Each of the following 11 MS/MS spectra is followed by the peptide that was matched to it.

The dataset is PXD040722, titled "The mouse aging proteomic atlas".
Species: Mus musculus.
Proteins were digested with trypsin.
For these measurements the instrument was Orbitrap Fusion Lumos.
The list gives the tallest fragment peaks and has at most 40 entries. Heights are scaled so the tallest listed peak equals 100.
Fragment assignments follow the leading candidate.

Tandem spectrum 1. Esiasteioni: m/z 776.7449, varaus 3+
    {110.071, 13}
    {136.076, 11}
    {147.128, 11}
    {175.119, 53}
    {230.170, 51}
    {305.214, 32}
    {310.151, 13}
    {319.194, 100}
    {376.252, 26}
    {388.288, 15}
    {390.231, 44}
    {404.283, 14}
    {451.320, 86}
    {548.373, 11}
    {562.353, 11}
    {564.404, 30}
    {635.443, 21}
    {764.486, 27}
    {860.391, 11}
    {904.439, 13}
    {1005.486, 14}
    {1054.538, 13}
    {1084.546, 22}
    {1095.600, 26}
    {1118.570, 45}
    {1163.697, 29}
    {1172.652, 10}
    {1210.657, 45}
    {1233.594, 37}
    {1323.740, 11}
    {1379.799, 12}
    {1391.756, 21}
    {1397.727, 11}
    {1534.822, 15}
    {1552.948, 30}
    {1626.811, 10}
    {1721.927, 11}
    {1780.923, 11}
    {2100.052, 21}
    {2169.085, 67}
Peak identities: 175.119 -> y1, 305.214 -> whole tag, 376.252 -> b1, 904.439 -> y8, 1005.486 -> y9, 1118.570 -> y10, 1210.657 -> b6, 1233.594 -> y11, 1323.740 -> b7, 1721.927 -> b11, 1780.923 -> y13
Likeliest peptide: [+304.2071]-AGDK[+304.2071]DDITEPAVC[+45.9877]ALR
Confidence: high, 90%
Protein's organism: Mus musculus

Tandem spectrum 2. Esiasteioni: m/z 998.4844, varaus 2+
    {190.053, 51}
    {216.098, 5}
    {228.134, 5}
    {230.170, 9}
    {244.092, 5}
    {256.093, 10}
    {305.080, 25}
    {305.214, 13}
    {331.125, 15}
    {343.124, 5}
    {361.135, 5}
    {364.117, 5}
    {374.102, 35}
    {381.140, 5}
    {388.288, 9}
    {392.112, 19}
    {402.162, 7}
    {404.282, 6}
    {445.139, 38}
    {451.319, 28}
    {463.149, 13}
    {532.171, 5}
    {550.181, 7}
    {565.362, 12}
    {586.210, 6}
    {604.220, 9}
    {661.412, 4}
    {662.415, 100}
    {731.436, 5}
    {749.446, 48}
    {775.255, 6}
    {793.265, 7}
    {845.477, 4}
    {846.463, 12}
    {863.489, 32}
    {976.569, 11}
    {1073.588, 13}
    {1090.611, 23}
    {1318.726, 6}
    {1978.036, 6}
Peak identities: 190.053 -> b1, 216.098 -> internal SQ, 228.134 -> internal IN, 244.092 -> internal QD, 305.080 -> b2, 305.214 -> whole tag, 331.125 -> internal SQD, 361.135 -> internal DSAS, 364.117 -> a3, 374.102 -> b3-H2O, 392.112 -> b3, 402.162 -> internal ASQD, 445.139 -> b4-H2O, 451.319 -> y1, 463.149 -> b4, 532.171 -> b5-H2O, 550.181 -> b5, 565.362 -> y2, 662.415 -> y3, 731.436 -> y4-H2O, 749.446 -> y4, 775.255 -> b7-H2O, 793.265 -> b7, 845.477 -> y5-H2O, 863.489 -> y5, 976.569 -> y6, 1073.588 -> y7-NH3, 1090.611 -> y7, 1318.726 -> y9
Likeliest peptide: (+42.01)-M(+15.99)DSASQDINLNSPNK(+304.21)
Confidence: very high, 99%
Elemental formula: C75[13C]7H135N21[15N]2O32S | Error: +0.1 ppm | Share of listed intensity explained: 87% | Protein's organism: Mus musculus | Order not fixed by the main ion series: none

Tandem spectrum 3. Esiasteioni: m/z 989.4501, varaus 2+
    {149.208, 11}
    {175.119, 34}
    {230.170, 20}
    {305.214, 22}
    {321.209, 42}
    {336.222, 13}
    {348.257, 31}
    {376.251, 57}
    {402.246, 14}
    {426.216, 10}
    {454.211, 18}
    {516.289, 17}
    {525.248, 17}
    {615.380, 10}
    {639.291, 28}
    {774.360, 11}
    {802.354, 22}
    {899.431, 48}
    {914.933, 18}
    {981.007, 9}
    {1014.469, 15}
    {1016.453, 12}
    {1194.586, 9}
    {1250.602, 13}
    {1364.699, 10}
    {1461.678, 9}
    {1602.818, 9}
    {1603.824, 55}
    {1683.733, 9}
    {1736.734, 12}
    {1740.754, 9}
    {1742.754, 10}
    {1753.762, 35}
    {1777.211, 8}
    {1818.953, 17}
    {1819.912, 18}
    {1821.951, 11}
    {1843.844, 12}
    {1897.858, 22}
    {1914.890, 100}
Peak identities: 175.119 -> y1, 305.214 -> whole tag, 402.246 -> y4, 426.216 -> a1, 454.211 -> b1, 516.289 -> y5, 525.248 -> b2, 639.291 -> b3, 774.360 -> y7-H2O, 802.354 -> b4, 899.431 -> y9-CH4SO
Likeliest peptide: [+304.2071]-C[+45.9877]ANYVNGNM[+15.9949]ENAVGR
Confidence: high, 90%
Protein's organism: Mus musculus

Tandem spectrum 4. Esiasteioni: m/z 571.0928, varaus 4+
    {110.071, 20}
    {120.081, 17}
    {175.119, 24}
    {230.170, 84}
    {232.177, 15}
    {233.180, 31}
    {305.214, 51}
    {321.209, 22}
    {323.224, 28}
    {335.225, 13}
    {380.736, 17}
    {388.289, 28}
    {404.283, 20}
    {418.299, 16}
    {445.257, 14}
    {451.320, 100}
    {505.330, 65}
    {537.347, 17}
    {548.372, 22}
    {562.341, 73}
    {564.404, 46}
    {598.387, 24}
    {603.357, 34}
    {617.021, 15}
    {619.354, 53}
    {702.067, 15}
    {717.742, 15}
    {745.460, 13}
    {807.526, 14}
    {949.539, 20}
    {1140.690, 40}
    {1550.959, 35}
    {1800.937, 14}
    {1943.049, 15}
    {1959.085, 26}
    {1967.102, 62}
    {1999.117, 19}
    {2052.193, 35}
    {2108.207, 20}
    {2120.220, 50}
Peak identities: 120.081 -> imm F, 305.214 -> whole tag, 323.224 -> b3²⁺, 380.736 -> b4²⁺, 418.299 -> b1, 445.257 -> b5²⁺, 451.320 -> y1, 598.387 -> y2, 745.460 -> y3
Likeliest peptide: (+304.21)-IARDEGSK(+304.21)AFFK(+304.21)
Confidence: very high, 99%
Elemental formula: C86[13C]21H172N20[15N]6O27 | Error: +0.4 ppm | Share of listed intensity explained: 22% | Protein's organism: Mus musculus | Order not fixed by the main ion series: A2-R3, G6-A9

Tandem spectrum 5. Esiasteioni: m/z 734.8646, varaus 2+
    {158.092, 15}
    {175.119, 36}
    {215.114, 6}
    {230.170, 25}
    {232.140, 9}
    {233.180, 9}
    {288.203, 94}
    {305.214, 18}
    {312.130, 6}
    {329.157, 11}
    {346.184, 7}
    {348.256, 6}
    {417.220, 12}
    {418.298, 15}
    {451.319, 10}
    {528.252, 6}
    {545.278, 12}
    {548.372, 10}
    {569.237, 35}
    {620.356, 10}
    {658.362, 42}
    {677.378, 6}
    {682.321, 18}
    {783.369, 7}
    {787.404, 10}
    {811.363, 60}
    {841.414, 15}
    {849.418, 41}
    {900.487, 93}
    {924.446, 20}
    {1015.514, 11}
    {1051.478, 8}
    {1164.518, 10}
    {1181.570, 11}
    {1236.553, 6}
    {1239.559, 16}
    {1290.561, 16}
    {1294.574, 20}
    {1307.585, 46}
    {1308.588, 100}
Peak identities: 158.092 -> y1-NH3, 175.119 -> y1, 215.114 -> y2-NH3, 232.140 -> y2, 305.214 -> whole tag, 329.157 -> y3-NH3, 346.184 -> y3, 417.220 -> y4, 528.252 -> y5-NH3, 545.278 -> y5, 569.237 -> b2, 658.362 -> y6, 682.321 -> b3, 783.369 -> a4, 787.404 -> y7, 811.363 -> b4, 900.487 -> y8, 924.446 -> b5, 1015.514 -> y9
Likeliest peptide: [+304.2071]-C[+45.9877]DLEIQANGR
Confidence: high, 90%
Protein's organism: Mus musculus

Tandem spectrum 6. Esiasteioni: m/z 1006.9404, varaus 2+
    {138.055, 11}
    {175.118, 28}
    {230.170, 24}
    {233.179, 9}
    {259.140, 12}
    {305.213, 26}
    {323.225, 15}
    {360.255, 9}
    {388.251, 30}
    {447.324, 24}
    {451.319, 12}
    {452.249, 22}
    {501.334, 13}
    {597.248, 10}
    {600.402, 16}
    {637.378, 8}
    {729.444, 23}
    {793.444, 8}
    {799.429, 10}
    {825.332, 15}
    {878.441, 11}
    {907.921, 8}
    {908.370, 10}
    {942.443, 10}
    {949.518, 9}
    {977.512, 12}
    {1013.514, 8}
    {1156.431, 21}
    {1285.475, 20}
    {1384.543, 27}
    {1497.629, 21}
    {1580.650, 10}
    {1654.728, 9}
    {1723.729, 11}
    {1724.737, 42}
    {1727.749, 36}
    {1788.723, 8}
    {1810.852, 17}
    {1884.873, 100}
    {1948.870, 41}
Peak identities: 175.118 -> y1, 259.140 -> y2-NH3, 305.213 -> whole tag, 452.249 -> b1, 501.334 -> b2-CH4SO, 597.248 -> y5, 600.402 -> b3-CH4SO, 729.444 -> b4-CH4SO, 793.444 -> b4, 825.332 -> y7, 878.441 -> b5-CH4SO, 908.370 -> y8-CH4SO, 942.443 -> b5, 977.512 -> b6-CH4SO, 1156.431 -> y10-CH4SO, 1285.475 -> y11-CH4SO, 1384.543 -> y12-CH4SO, 1497.629 -> y13-CH4SO
Likeliest peptide: [+304.2071]-M[+15.9949]IVEC[+45.9877]VM[+15.9949]NNATC[+45.9877]TR
Confidence: high, 90%
Protein's organism: Mus musculus

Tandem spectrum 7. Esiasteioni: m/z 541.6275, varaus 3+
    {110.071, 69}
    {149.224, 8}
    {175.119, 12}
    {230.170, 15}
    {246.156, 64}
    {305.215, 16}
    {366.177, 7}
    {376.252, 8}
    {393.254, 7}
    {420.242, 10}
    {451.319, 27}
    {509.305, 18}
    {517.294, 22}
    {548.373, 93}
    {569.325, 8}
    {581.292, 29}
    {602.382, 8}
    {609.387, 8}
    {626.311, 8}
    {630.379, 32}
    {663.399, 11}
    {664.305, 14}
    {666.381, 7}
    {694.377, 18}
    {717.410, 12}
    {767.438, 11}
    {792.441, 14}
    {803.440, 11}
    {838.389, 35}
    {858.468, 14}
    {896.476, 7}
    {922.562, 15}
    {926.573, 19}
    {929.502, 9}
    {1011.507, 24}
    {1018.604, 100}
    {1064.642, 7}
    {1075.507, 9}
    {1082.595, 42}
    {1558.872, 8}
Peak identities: 110.071 -> imm H, 305.215 -> whole tag, 451.319 -> y1, 517.294 -> b2-CH4SO, 548.373 -> y2, 581.292 -> b2, 630.379 -> b3-CH4SO, 663.399 -> y3, 666.381 -> a3, 694.377 -> b3, 767.438 -> b4-CH4SO, 792.441 -> y4, 896.476 -> b5-CH4SO, 929.502 -> y5, 1011.507 -> b6-CH4SO, 1075.507 -> b6
Likeliest peptide: (+304.21)-M(+15.99)EIHEDPK(+304.21)
Confidence: very high, 99%
Elemental formula: C58[13C]14H117N13[15N]4O22S | Error: -1.5 ppm | Share of listed intensity explained: 46% | Protein's organism: Mus musculus | Order not fixed by the main ion series: M1-E2

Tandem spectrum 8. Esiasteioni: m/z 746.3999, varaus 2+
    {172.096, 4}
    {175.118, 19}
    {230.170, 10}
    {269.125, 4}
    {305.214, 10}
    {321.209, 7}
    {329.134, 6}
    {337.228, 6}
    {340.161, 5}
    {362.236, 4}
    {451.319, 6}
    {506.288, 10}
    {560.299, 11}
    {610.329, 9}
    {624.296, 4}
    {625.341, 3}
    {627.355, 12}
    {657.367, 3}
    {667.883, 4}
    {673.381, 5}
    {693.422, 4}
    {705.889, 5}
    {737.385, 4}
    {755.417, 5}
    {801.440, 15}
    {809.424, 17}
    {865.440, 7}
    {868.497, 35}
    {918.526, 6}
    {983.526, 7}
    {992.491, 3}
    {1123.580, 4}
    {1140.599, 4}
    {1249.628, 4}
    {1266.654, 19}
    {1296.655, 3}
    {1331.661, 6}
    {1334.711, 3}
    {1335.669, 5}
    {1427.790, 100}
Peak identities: 175.118 -> y1, 269.125 -> internal PGN, 305.214 -> whole tag, 340.161 -> internal PGNA, 362.236 -> b1, 560.299 -> b3-CH4SO, 610.329 -> y6-NH3, 624.296 -> b3, 627.355 -> y6, 673.381 -> b4-CH4SO, 737.385 -> b4, 755.417 -> y7, 801.440 -> b5-CH4SO, 865.440 -> b5, 868.497 -> y8, 983.526 -> y9, 1140.599 -> b9-CH4SO
Likeliest peptide: (+304.21)-GM(+15.99)DLQPGNALR
Confidence: very high, 99%
Elemental formula: C56[13C]7H107N17[15N]2O20S | Error: +1.1 ppm | Share of listed intensity explained: 40% | Protein's organism: Mus musculus | Order not fixed by the main ion series: P6-L10

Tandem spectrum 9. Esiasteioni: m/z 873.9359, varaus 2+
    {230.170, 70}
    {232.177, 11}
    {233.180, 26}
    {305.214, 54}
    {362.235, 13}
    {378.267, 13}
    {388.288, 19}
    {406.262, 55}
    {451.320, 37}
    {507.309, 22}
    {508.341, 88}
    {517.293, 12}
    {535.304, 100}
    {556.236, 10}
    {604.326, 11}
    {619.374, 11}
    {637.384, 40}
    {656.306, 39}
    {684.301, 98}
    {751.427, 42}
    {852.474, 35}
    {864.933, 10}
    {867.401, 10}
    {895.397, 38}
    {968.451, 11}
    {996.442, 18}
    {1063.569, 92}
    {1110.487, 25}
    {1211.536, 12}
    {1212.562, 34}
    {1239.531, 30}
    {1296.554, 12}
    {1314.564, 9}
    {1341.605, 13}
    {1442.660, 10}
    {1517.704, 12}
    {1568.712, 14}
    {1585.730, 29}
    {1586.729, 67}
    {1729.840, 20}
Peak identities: 305.214 -> whole tag, 378.267 -> a1, 406.262 -> b1, 451.320 -> y1, 507.309 -> a2, 508.341 -> y2, 517.293 -> b2-H2O, 535.304 -> b2, 556.236 -> internal PNTNE, 619.374 -> y3-H2O, 637.384 -> y3, 656.306 -> a3, 684.301 -> b3, 751.427 -> y4, 852.474 -> y5, 864.933 -> parent-H2O²⁺, 867.401 -> a5, 895.397 -> b5, 968.451 -> a6, 996.442 -> b6, 1063.569 -> y7, 1110.487 -> b7, 1211.536 -> a8, 1212.562 -> y8, 1239.531 -> b8, 1296.554 -> b9, 1341.605 -> y9
Likeliest peptide: [+304.2071]-TEC[+45.9877]PNTNEGK[+304.2071]
Confidence: high, 90%
Protein's organism: Mus musculus

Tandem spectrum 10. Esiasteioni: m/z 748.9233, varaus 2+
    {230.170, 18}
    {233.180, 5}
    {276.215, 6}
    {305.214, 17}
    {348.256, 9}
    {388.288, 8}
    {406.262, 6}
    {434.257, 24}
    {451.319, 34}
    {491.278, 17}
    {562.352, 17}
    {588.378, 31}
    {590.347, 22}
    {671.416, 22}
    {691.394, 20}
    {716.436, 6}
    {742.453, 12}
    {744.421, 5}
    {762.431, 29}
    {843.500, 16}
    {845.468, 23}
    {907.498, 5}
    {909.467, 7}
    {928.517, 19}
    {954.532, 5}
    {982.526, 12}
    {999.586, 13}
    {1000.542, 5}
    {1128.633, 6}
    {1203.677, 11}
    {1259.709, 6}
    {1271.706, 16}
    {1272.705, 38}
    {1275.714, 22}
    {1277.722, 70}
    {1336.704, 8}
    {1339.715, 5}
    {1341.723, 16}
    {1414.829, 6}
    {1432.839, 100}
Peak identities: 305.214 -> whole tag, 406.262 -> a1, 434.257 -> b1, 451.319 -> y1, 491.278 -> b2, 562.352 -> a3, 588.378 -> y2, 590.347 -> b3, 671.416 -> y3-CH4SO, 691.394 -> b4, 742.453 -> y4-CH4SO, 744.421 -> b5-H2O, 762.431 -> b5, 843.500 -> y5-CH4SO, 845.468 -> b6-CH4SO, 907.498 -> y5, 909.467 -> b6, 982.526 -> b7-CH4SO, 999.586 -> y7-CH4SO
Likeliest peptide: (+304.21)-EGVTAM(+15.99)HK(+304.21)
Confidence: very high, 99%
Elemental formula: C52[13C]14H111N13[15N]4O19S | Error: +0.4 ppm | Share of listed intensity explained: 46% | Protein's organism: Mus musculus | Order not fixed by the main ion series: none

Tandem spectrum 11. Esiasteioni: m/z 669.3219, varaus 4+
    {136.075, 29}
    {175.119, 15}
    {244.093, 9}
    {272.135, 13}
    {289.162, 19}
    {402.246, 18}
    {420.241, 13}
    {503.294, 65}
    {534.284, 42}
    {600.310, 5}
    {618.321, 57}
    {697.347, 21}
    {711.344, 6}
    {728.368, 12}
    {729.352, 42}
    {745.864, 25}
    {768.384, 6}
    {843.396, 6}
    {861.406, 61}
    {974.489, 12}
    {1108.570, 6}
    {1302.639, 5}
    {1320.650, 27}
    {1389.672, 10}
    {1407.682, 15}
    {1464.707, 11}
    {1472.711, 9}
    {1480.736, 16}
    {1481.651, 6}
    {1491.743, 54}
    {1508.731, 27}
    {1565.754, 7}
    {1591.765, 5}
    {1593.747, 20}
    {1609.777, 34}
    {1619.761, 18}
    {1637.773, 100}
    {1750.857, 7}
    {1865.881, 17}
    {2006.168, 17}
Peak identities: 136.075 -> imm Y, 175.119 -> y1, 272.135 -> y2-NH3, 289.162 -> y2, 402.246 -> y3, 503.294 -> y4, 600.310 -> y5-H2O, 618.321 -> y5, 728.368 -> y6-H2O, 729.352 -> y6-NH3, 843.396 -> y7-H2O, 861.406 -> y7, 974.489 -> y8
Likeliest peptide: (+304.21)-NNYATM(+15.99)RPDSTEIDQDTINR
Confidence: high, 90%
Elemental formula: C103[13C]7H177N31[15N]2O42S | Error: -1.5 ppm | Share of listed intensity explained: 40% | Protein's organism: Mus musculus | Order not fixed by the main ion series: N1-E12, D14-Q15